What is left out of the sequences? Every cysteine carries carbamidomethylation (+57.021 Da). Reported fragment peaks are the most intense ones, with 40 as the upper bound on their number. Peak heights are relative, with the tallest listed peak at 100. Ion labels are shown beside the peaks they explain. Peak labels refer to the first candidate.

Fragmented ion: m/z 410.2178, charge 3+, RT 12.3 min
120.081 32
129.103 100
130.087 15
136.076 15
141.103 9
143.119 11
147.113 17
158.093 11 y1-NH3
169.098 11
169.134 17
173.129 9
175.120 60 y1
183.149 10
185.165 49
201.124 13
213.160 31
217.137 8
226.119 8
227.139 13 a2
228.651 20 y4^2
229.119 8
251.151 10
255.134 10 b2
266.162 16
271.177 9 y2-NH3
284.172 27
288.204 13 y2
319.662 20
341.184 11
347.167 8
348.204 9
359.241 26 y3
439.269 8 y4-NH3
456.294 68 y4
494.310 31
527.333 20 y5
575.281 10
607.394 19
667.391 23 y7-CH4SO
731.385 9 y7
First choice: [Delta:H(2)C(2)]-IDDKGM[Oxidation]APALR - 85%
Modifications: an acetaldehyde adduct on the N-terminus and oxidation on M6
Monoisotopic mass: 1227.6282 Da
Precursor mass error: +2.8 ppm
Matched intensity: 36%
Cleavages seen: 7 of 10
Protein match: Plasminogen activator inhibitor 1 (SERPINE1, P05121)
Precursor neutral mass: 1227.632 Da
Residues whose order the peaks leave open: I1-D2, D3-K4, G5-M6

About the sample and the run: The sample material stems from Homo sapiens. The digest was prepared with trypsin. Recorded with HCD fragmentation (instrument: Q Exactive Plus).